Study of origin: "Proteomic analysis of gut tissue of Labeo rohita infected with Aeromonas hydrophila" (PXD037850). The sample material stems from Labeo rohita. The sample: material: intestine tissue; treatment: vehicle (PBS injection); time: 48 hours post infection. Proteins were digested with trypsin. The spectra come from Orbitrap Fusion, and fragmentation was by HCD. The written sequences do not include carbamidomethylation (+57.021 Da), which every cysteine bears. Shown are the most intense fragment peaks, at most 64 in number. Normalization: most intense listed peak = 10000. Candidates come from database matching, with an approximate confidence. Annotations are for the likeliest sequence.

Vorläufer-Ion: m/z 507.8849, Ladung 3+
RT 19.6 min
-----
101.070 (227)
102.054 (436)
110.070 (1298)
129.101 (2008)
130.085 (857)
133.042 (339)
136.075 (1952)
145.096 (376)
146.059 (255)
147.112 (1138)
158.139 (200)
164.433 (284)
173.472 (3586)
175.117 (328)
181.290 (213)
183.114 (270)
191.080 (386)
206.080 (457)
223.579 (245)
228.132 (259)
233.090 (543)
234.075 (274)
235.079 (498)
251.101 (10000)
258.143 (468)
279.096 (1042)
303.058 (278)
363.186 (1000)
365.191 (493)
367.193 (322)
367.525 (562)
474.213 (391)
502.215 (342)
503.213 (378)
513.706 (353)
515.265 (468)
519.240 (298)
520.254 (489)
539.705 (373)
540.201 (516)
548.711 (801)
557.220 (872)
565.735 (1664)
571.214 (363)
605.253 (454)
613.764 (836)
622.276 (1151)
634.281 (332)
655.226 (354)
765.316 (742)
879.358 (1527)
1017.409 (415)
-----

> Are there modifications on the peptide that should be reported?
No, there is none to report.

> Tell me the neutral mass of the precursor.
It is 1520.633 Da, since (m/z − 1.00728) × 3 gives that value.

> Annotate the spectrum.
147.112 y1 | 363.186 y3 | 765.316 y6 | 879.358 y7 | 565.735 y9^2 | 622.276 y10^2 | 279.096 b2 | 129.101 y1-18 | 130.085 y1-17 | 258.143 y2-18 | 474.213 y4-17 | 557.220 y9-17^2 | 613.764 y10-17^2 | 251.101 a2 | 228.132 int. IN | 365.191 int. INH | 101.070 immonium Q | 102.054 immonium E | 110.070 immonium H | 133.042 immonium C(cam) | 136.075 immonium Y

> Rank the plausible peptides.
#1 DYINHNNCQSEK - confident

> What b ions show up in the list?
b2.